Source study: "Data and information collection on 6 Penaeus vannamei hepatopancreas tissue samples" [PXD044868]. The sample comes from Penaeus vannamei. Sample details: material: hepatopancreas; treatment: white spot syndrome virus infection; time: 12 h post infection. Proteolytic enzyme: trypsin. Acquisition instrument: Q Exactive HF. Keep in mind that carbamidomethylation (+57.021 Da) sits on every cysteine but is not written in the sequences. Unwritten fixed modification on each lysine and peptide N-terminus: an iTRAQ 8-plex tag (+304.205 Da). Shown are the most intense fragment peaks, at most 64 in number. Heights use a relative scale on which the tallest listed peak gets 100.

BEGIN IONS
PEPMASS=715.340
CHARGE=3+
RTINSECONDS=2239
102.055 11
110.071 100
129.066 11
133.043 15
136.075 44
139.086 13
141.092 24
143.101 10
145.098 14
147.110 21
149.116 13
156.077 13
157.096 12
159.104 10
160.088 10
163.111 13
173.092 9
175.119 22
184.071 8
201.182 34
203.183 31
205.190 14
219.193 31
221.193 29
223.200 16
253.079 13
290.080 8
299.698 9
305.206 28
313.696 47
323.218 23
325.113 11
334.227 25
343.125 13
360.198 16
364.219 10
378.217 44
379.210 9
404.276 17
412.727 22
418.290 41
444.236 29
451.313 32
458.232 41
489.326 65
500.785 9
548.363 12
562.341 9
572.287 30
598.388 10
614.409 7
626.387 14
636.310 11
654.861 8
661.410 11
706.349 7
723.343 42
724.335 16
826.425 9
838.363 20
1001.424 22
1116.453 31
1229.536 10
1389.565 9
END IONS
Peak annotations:
175.119  y1
360.198  y3
636.310  y5
723.343  y6
838.363  y7
1001.424  y8
1116.453  y9
1229.536  y10
1389.565  y11
418.290  b1
489.326  b2
626.387  b3
313.696  b3^2+
378.217  b4^2+
458.232  b5^2+
572.287  b7^2+
598.388  a3
290.080  int. EC
102.055  E immonium
110.071  H immonium
133.043  C(cam) immonium
136.075  Y immonium
What it could be:
1. LAHECIDYDSFEQGR	99%
Formula: C85[13C]7H138N25[15N]O31S
Bond coverage: 12 of 14
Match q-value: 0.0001